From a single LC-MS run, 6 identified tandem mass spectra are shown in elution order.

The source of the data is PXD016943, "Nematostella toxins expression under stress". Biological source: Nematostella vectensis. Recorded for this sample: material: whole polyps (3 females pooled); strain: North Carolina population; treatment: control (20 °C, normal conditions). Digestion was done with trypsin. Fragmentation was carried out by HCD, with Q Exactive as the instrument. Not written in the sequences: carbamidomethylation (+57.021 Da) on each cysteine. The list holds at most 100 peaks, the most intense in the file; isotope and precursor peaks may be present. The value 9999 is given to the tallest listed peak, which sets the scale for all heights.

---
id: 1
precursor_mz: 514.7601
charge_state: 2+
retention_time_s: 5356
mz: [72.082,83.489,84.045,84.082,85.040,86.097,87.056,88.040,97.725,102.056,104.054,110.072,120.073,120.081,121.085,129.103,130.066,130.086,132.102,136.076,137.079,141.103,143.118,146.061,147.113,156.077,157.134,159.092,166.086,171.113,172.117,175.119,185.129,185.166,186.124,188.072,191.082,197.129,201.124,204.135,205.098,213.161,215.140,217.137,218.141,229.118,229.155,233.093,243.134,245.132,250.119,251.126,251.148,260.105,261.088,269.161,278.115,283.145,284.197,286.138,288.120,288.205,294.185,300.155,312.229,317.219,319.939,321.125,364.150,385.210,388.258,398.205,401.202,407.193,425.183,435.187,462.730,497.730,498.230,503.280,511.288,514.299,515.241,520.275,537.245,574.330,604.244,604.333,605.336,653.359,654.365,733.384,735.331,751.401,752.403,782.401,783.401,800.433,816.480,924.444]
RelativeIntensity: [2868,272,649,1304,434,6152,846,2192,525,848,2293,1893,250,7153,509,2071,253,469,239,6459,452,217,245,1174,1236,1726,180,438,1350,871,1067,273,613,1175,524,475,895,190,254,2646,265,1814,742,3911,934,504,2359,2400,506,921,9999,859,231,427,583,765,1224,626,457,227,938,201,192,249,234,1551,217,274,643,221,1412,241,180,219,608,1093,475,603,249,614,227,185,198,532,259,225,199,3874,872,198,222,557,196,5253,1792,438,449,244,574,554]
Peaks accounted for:
y(1) +K 147.113
y(2) +G 204.135
y(3) +L 317.219
y(4) +A 388.258
y(5) +D 503.280
y(6) +T 604.333
y(7) +F 751.401
b(2) +NY 278.115
b(3) +F 425.183
y(1)-H2O 129.103
y(1)-NH3 130.086
y(2)-H2O 186.124
y(7)-H2O 733.384
b(2)-H2O 260.105
b(2)-NH3 261.088
a(1) 87.056
a(2) 250.119
LG-CO internal 143.118
AL-CO internal 157.134
LG internal 171.113
AL internal 185.129
TDA internal 288.120
DAL internal 300.155
FTD internal 364.150
TDAL internal 401.202
FTDA internal 435.187
immonium K-NH3 84.082
immonium L/I 86.097
immonium D 88.040
immonium F 120.081
immonium Y 136.076
immonium F 13C 121.085
immonium Y 13C 137.079
a(2) 13C 251.126
y(6) 13C 605.336
y(7) 13C 752.403
Call: NYFTDALGK
ID confidence: high
Mass error: +8.0 ppm
Precursor neutral mass: 1027.506 Da

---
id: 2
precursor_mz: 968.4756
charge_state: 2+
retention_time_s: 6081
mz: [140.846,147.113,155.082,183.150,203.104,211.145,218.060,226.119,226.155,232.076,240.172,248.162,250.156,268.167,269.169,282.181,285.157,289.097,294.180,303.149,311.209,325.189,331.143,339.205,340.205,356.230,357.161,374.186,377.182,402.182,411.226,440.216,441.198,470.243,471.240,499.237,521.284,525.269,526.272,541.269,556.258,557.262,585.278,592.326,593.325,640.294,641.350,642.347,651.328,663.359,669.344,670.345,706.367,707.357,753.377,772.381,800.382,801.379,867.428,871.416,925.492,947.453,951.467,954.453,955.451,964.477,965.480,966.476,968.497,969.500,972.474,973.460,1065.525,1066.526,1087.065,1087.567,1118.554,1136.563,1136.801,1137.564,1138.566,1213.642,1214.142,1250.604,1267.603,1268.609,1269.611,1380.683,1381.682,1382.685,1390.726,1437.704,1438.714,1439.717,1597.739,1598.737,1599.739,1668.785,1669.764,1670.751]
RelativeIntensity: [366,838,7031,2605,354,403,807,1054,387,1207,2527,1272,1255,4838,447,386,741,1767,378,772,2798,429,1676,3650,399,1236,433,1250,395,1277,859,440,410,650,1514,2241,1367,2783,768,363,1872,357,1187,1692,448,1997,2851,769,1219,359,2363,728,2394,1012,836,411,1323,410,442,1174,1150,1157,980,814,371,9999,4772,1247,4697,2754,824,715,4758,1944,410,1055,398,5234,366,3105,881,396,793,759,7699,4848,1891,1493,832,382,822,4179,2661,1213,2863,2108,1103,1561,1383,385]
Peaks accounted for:
y(1) +K 147.113
y(2) +T 248.162
y(3) +Y 411.226
y(4) +N 525.269
y(5) +D 640.294
y(6) +L 753.377
y(7) +N 867.428
y(8) +P 964.477
y(9) +T 1065.525
y(10) +A 1136.563
y(11) +M 1267.603
y(12) +I 1380.683
y(13) +G 1437.704
y(14) +C 1597.739
y(15) +A 1668.785
b(2) +GP 155.082
b(3) +I 268.167
b(4) +A 339.205
b(5) +C 499.237
b(6) +G 556.258
b(7) +I 669.344
b(8) +M 800.382
b(9) +A 871.416
b(10) +T 972.474
y(8)-NH3 947.453
y(10)-H2O 1118.554
b(3)-H2O 250.156
b(7)-H2O 651.328
b(10)-H2O 954.453
a(3) 240.172
a(4) 311.209
a(5) 471.240
a(7) 641.350
PI-CO internal 183.150
PI internal 211.145
CG internal 218.060
AC internal 232.076
PIA internal 282.181
ACG internal 289.097
PNL internal 325.189
CGI internal 331.143
IACG internal 402.182
PNLD internal 440.216
b(3) 13C 269.169
b(4) 13C 340.205
y(4) 13C 526.272
b(6) 13C 557.262
b(7) 13C 670.345
b(8) 13C 801.379
b(10)-H2O 13C 955.451
y(8) 13C 965.480
y(8) 13C2 966.476
y(9) 13C 1066.526
y(10) 13C 1137.564
y(10) 13C2 1138.566
y(11) 13C 1268.609
y(11) 13C2 1269.611
y(12) 13C 1381.682
y(12) 13C2 1382.685
y(13) 13C 1438.714
y(13) 13C2 1439.717
y(14) 13C 1598.737
y(14) 13C2 1599.739
Call: GPIACGIMATPNLDNYTK
ID confidence: high
Mass error: +7.0 ppm
Precursor neutral mass: 1934.937 Da

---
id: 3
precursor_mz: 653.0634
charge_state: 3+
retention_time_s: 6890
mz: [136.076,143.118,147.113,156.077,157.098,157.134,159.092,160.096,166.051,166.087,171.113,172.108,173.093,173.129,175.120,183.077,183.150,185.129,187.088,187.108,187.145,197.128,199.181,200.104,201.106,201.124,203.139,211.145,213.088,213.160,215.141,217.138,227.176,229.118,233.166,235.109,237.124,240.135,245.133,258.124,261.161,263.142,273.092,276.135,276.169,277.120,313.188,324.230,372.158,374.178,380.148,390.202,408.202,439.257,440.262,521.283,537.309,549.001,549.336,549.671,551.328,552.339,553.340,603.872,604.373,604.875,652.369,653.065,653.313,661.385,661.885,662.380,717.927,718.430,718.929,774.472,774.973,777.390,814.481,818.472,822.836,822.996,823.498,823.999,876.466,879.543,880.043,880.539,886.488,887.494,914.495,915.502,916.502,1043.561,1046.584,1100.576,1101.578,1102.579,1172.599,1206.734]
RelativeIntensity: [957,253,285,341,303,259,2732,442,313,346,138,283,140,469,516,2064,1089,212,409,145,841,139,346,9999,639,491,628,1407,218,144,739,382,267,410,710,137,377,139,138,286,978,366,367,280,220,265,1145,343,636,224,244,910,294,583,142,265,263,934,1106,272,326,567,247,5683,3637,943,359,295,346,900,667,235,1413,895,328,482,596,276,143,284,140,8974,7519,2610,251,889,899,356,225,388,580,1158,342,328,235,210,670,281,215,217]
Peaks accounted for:
y(1) +R 175.120
y(11) 1206.734
y(11)^2 603.872
y(12)^2 +D 661.385
y(13)^2 +I 717.927
y(14)^2 +L 774.472
y(15)^2 +P 822.996
y(15)^3 549.001
y(16)^2 +I 879.543
b(2) +AQ 200.104
b(3) +I 313.188
y(15)-NH3^2 814.481
b(2)-NH3 183.077
a(2) 172.108
parent^3 653.065
GL-CO internal 143.118
GL internal 171.113
IP-CO internal 183.150
PV internal 197.128
LI-CO internal 199.181
ID-CO internal 201.124
IP internal 211.145
DP internal 213.088
VL internal 213.160
LI internal 227.176
ID internal 229.118
IPL internal 324.230
PLID internal 439.257
PVLLE internal 552.339
b(2) 13C 201.106
PLID internal 13C 440.262
y(15)^3 13C 549.336
y(15)^3 13C2 549.671
PVLLE internal 13C 553.340
y(11)^2 13C 604.373
y(11)^2 13C2 604.875
y(12)^2 13C 661.885
y(12)^2 13C2 662.380
y(13)^2 13C 718.430
y(13)^2 13C2 718.929
y(14)^2 13C 774.973
y(15)^2 13C 823.498
y(15)^2 13C2 823.999
y(16)^2 13C 880.043
y(16)^2 13C2 880.539
Call: AQIPLIDPVLLERPGGLR
ID confidence: high
Mass error: +8.3 ppm
Precursor neutral mass: 1956.168 Da

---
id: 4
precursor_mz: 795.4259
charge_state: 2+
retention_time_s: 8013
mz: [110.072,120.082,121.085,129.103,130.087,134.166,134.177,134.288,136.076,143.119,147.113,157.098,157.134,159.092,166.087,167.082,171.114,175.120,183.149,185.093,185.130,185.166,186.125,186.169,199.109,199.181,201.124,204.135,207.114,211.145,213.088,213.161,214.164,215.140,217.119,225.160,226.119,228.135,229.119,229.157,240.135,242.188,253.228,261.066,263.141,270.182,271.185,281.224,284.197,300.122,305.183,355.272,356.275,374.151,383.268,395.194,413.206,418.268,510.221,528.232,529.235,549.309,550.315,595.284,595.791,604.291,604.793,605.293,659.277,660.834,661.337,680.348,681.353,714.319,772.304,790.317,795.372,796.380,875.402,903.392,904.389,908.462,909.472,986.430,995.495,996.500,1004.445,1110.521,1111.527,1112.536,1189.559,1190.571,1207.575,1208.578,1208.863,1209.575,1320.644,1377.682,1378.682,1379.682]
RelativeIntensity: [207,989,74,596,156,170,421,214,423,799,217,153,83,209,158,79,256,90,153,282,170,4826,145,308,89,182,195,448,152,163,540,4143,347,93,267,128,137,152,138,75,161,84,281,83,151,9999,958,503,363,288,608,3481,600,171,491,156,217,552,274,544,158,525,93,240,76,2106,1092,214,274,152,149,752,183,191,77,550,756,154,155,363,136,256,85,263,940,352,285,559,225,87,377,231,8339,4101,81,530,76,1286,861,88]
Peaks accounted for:
y(1) +K 147.113
y(2) +G 204.135
y(3) +T 305.183
y(4) +L 418.268
y(5) +M 549.309
y(6) +M 680.348
y(8) +LD 908.462
y(9) +S 995.495
y(10) +D 1110.521
y(11) +P 1207.575
y(11)^2 604.291
y(12)^2 +L 660.834
y(13) +G 1377.682
b(2) +LV 213.161
b(3) +G 270.182
b(4) +L 383.268
y(1)-H2O 129.103
y(1)-NH3 130.087
y(2)-H2O 186.125
y(11)-H2O 1189.559
y(11)-H2O^2 595.284
a(2) 185.166
a(3) 242.188
a(4) 355.272
GL-CO internal 143.119
VG internal 157.098
GL internal 171.114
LP-CO internal 183.149
PD-CO internal 185.093
SL internal 201.124
LP internal 211.145
PD internal 213.088
LT internal 215.140
LD internal 229.119
PDS internal 300.122
LPDS internal 413.206
PDSLD internal 528.232
PDSLDM internal 659.277
a(2) 13C 186.169
b(2) 13C 214.164
b(3) 13C 271.185
a(4) 13C 356.275
PDSLD internal 13C 529.235
y(5) 13C 550.315
y(11)-H2O^2 13C 595.791
y(11)^2 13C 604.793
y(11)^2 13C2 605.293
y(12)^2 13C 661.337
y(6) 13C 681.353
y(8) 13C 909.472
y(9) 13C 996.500
y(10) 13C 1111.527
y(10) 13C2 1112.536
y(11)-H2O 13C 1190.571
y(11) 13C 1208.578
y(11) 13C2 1209.575
y(13) 13C 1378.682
y(13) 13C2 1379.682
Call: LVGLPDSLDMMLTGK
ID confidence: high
Mass error: +10.6 ppm
Precursor neutral mass: 1588.837 Da

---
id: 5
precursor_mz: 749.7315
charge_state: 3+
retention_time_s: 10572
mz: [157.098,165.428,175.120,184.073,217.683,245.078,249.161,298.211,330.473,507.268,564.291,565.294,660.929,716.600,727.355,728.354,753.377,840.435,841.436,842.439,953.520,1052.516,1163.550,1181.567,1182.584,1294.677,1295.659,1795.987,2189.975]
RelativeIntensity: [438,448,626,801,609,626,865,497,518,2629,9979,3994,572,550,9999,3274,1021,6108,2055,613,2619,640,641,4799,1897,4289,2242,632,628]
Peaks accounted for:
y(1) +R 175.120
y(4) +FAN 507.268
y(5) +G 564.291
y(6) +Y 727.355
y(7) +L 840.435
y(8) +I 953.520
b(7) 753.377
b(10) +LAD 1052.516
b(11) +E 1181.567
b(11)-H2O 1163.550
DE internal 245.078
y(5) 13C 565.294
y(6) 13C 728.354
y(7) 13C 841.436
y(7) 13C2 842.439
Call: IGENPLELADELILYGFANR
ID confidence: fairly high
Mass error: +6.4 ppm
Precursor neutral mass: 2246.173 Da

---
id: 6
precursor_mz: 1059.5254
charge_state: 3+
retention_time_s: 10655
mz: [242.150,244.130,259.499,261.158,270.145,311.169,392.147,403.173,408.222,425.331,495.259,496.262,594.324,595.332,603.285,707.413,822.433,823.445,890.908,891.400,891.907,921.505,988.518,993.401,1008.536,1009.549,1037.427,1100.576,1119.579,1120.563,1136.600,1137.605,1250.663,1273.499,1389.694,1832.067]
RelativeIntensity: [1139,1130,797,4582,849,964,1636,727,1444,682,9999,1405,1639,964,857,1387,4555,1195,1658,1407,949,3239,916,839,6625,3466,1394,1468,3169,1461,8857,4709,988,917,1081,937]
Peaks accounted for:
y(2) +NK 261.158
y(3) +F 408.222
y(4) +S 495.259
y(5) +V 594.324
y(6) +I 707.413
y(7) +D 822.433
y(8) +V 921.505
y(9) +S 1008.536
y(10) +Q 1136.600
b(10) 1100.576
b(15)^2 890.908
y(2)-NH3 244.130
y(10)-NH3 1119.579
b(3)-H2O 270.145
IQ internal 242.150
FED internal 392.147
y(4) 13C 496.262
y(5) 13C 595.332
y(10) 13C 1137.605
Call: VSTDDLIDKLCEFEDFIQSVDIVSFNK
ID confidence: fairly high
Mass error: +8.6 ppm
Precursor neutral mass: 3175.554 Da